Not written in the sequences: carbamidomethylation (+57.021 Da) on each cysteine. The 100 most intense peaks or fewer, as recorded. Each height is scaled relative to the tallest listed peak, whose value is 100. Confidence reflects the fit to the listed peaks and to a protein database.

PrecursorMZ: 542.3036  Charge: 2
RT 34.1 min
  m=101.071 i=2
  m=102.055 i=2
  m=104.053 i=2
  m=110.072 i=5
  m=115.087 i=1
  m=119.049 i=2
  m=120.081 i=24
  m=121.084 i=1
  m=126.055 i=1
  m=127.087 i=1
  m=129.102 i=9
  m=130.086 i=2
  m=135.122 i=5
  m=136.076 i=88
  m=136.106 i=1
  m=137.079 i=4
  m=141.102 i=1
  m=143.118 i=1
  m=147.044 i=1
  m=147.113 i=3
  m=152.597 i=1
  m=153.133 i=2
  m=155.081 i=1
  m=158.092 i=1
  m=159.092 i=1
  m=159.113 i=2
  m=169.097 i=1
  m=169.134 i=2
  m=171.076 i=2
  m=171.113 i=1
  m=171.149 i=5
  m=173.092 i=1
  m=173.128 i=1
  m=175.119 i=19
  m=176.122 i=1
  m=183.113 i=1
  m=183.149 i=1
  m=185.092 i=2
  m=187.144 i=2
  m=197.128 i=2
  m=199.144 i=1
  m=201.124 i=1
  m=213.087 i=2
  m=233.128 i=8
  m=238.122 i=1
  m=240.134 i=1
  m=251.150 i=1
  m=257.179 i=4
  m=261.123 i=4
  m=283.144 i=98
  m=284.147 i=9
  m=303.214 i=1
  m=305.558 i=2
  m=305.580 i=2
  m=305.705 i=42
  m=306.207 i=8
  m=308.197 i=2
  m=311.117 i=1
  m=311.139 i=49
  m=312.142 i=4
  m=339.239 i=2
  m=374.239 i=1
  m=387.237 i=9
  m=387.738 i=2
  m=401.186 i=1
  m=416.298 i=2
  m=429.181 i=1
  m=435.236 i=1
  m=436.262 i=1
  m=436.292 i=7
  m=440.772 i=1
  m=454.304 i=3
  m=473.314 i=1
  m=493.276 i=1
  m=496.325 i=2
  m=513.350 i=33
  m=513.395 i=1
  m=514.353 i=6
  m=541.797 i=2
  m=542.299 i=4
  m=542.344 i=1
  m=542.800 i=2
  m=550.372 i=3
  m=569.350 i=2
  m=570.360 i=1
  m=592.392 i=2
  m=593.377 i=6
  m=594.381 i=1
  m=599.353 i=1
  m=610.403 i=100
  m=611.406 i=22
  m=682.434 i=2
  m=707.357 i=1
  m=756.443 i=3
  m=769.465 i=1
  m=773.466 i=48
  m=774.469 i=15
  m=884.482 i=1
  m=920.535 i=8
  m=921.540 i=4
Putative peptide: YFYPPLKR (99%)
Modified residues: none
Molecular formula: C55H78N12O11
Calculated monoisotopic mass: 1082.5913 Da
Mass error: +1.2 ppm
Explained intensity: 87%
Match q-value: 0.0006
Observed mass: 1082.593 Da
Order not fixed by the main ion series: none
Peak labels: 120.08 immonium F; 121.08 immonium F iso1; 136.08 immonium Y; 137.08 immonium Y iso1; 158.09 y1-NH3; 175.12 y1; 176.12 y1 iso1; 233.13 int. YP-CO; 257.18 y4²⁺; 261.12 int. YP; 283.14 a2; 284.15 a2 iso1; 303.21 y2; 305.71 y5²⁺; 306.21 y5²⁺ iso1; 308.20 int. PPL; 311.14 b2; 312.14 b2 iso1; 339.24 int. PLK; 387.24 y6²⁺; 387.74 y6²⁺ iso1; 416.30 y3; 436.29 int. PPLK; 496.33 y4-NH3; 513.35 y4; 514.35 y4 iso1; 542.30 p²⁺; 542.80 p²⁺ iso1; 593.38 y5-NH3; 594.38 y5-NH3 iso1; 610.40 y5; 611.41 y5 iso1; 756.44 y6-NH3; 773.47 y6; 774.47 y6 iso1; 920.54 y7; 921.54 y7 iso1

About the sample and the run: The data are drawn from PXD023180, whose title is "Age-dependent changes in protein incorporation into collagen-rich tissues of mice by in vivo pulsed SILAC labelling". Sample organism: Mus musculus. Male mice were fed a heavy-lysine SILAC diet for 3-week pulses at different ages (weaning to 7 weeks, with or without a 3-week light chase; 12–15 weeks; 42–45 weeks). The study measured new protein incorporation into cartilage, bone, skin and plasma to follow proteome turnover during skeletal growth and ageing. Recorded for this sample: treatment: pulsed SILAC heavy lysine diet. Proteolysis: trypsin. Fragmentation used: HCD.